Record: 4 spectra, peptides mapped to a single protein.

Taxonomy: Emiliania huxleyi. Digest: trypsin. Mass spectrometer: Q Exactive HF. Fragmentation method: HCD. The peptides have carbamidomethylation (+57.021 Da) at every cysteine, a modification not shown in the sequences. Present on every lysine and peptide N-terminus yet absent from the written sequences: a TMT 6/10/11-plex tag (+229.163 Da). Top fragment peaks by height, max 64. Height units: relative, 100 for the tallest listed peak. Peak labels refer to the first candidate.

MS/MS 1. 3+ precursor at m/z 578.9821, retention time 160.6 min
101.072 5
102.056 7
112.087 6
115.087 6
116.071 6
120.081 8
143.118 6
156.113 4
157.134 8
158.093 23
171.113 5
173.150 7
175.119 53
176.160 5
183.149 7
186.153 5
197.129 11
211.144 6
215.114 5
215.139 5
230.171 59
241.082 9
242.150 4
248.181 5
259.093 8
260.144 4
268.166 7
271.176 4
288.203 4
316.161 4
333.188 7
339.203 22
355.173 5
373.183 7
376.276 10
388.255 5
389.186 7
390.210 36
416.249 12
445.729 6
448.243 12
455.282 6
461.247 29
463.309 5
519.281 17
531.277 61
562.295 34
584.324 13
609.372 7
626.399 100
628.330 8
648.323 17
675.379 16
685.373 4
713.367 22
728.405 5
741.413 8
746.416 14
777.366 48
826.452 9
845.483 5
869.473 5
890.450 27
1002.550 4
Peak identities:
175.119: y1 +R
333.188: y3 +GT
390.210: y4 +G
461.247: y5 +A
562.295: y6 +T
675.379: y7 +L
746.416: y8 +A
845.483: y9 +V
448.243: b2 +M(+15.99)A
519.281: b3 +A
648.323: b4 +E
777.366: b5 +E
890.450: b6 +I
158.093: y1-NH3
316.161: y3-NH3
373.183: y4-NH3
728.405: y8-H2O
455.282: b3-CH4SO
584.324: b4-CH4SO
713.367: b5-CH4SO
826.452: b6-CH4SO
102.056: E immonium
112.087: R-NH3 immonium
230.171: whole tag
Suggested sequence: M(+15.99)AAEEIVALTAGGTR, 99%
Another precursor seems to contribute: WDPLQIR, 2+, precursor 578.84. Ions: y2 288.203, b2 531.277, y5 626.399, b3 628.330, b4 741.413, b5 869.473

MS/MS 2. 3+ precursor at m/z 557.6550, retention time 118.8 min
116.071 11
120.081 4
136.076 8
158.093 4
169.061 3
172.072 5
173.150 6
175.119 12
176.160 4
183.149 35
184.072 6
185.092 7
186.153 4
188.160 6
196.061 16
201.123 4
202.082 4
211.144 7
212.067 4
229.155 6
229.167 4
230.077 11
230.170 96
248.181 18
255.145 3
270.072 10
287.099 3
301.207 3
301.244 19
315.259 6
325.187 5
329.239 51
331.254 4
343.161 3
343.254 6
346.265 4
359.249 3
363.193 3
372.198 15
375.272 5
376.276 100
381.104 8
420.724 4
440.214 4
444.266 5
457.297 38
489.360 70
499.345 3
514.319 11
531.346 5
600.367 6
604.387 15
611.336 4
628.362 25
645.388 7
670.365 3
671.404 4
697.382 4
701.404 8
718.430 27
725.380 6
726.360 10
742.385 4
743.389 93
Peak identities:
376.276: y1 +K
489.360: y2 +I
604.387: y3 +D
718.430: y4 +N
329.239: b1 +V
457.297: b2 +Q
514.319: b3 +G
628.362: b4 +N
743.389: b5 +D
359.249: y1-NH3
701.404: y4-NH3
611.336: b4-NH3
725.380: b5-H2O
726.360: b5-NH3
301.244: a1
600.367: a4
172.072: int(GN)
183.149: int(PI-CO)
202.082: int(ND-CO)
211.144: int(PI)
230.077: int(ND)
287.099: int(GND)
325.187: int(PIN)
343.161: int(IND)
440.214: int(NDPI)
230.170: whole tag
Suggested sequence: VQGNDPINDIK, 99%

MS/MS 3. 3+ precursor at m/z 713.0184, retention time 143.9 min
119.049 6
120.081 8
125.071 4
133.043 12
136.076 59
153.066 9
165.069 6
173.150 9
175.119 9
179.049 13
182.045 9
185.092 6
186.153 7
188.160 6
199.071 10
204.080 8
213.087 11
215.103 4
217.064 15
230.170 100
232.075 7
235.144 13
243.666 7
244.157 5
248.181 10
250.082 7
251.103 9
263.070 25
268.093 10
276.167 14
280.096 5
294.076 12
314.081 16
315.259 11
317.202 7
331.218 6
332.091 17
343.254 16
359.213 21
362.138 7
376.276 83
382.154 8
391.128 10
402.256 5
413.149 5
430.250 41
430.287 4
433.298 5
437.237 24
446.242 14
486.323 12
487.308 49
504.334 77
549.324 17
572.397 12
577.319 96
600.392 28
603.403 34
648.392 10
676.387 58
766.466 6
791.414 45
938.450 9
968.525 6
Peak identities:
376.276: y1 +K
504.334: y2 +Q
603.403: y3 +V
766.466: y4 +Y
968.525: y6 +SD
359.213: b1 +E
430.250: b2 +A
577.319: b3 +F
676.387: b4 +V
791.414: b5 +D
938.450: b6 +M(+15.99)
486.323: y2-H2O
487.308: y2-NH3
244.157: y2-NH3 2+
331.218: a1
402.256: a2
549.324: a3
648.392: a4
204.080: int(CA-CO)
215.103: int(VD)
232.075: int(CA)
263.070: int(DM(+15.99))
362.138: int(VDM(+15.99))
120.081: F immonium
133.043: C(cam) immonium
136.076: Y immonium
230.170: whole tag
Suggested sequence: EAFVDM(+15.99)CASDYVQK, 99%

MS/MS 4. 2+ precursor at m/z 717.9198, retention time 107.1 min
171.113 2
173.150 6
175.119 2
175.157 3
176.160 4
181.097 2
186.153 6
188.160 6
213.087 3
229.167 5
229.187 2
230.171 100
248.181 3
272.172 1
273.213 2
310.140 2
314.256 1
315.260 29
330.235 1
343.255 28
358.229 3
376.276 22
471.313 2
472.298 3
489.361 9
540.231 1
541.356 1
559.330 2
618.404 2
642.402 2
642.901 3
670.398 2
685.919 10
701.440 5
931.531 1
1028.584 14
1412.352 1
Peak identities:
376.276: y1 +K
489.361: y2 +I
618.404: y3 +E
343.255: b1 +L
541.356: b3 +PT
670.398: b4 +E
701.440: y4-CH4SO
931.531: y6-CH4SO
1028.584: y7-CH4SO
315.260: a1
642.402: a4
685.919: p-CH4SO 2+
230.171: whole tag
Suggested sequence: LPTEM(+15.99)EIK, 99%

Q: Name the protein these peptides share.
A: Geranylgeranyl diphosphate reductase, chloroplastic (EMIHUDRAFT_432259, R1C779).

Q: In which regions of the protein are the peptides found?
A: MAAEEIVALTAGGTR (334-348), LPTEMEIK (349-356), EAFVDMCASDYVQK (389-402), VQGNDPINDIK (413-423).

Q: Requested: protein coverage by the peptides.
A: 11% of the sequence (48 out of 455 residues).